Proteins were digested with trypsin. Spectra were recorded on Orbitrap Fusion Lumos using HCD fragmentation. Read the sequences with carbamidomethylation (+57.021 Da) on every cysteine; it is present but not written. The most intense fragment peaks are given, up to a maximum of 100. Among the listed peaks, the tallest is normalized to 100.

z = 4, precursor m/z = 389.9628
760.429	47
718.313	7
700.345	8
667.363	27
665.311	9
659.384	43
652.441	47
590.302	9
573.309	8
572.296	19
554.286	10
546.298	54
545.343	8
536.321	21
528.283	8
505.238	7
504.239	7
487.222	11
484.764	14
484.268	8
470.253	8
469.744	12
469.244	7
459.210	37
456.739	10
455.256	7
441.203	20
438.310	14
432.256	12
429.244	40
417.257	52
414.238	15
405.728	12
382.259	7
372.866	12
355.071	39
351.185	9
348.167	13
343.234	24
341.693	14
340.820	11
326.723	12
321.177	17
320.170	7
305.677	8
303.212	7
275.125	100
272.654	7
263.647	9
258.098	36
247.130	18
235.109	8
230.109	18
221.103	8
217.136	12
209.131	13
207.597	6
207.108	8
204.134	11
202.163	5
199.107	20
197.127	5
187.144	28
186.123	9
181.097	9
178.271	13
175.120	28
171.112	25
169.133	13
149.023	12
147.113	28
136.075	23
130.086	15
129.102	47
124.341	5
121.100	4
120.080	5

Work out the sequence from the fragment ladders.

Converting the precursor at m/z 389.9628 (4+) to neutral mass gives 1555.822 Da.

With water plus a proton (19.018) as the starting point, the y ladder from the C-terminus reads:
y1 175.120: +156.102 = R
y2 303.212: +128.092 = K
y(n) 417.257: +114.045 = tentatively N, or G + G
y(n) 546.298: +129.041 = E
y(n) 659.384: +113.086 = L/I
y(n) 760.429: +101.045 = T
From the end of the y ladder to the whole peptide (MH+): 796.40 = an unread stretch

b ladder as read from the N-terminus, with a proton (1.007) as the base:
b2 275.125: +274.118 = tentatively H + H
b4 459.210: +184.085 = a gap (could be P + S, in either order)
b5 572.296: +113.086 = L/I
b6 700.345: +128.049 = Q

b 700.345 plus y 760.429 differs from the neutral mass plus two protons by 97.06 = P

Combined: [gap 274.118][gap 184.085]LQPTLE[gap 114.045]KR. These steps give only the mass of each gap. Leu and Ile weigh the same, so both are written L.

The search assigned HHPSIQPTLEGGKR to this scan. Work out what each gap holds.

Gap 274.118 -> HH (274.118)
Gap 184.085 -> PS (184.085)
Gap 114.045 -> GG (114.043)
The peptide's calculated mass is 1555.822 Da.

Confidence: 0.99
Peaks accounted for: {"171.112": "PT-CO internal", "175.120": "y1", "181.097": "PT-H2O internal", "186.123": "GK internal", "199.107": "PT internal", "209.131": "y4 2+", "221.103": "b4-H2O 2+", "230.109": "b4 2+", "247.130": "a2", "275.125": "b2", "303.212": "y2", "417.257": "y4", "429.244": "y8 2+", "441.203": "b4-H2O", "459.210": "b4", "484.268": "y9-H2O 2+", "484.764": "y9-NH3 2+", "528.283": "y5-H2O", "546.298": "y5", "554.286": "b5-H2O", "572.296": "b5", "590.302": "b11-H2O 2+", "659.384": "y6", "700.345": "b6", "760.429": "y7"}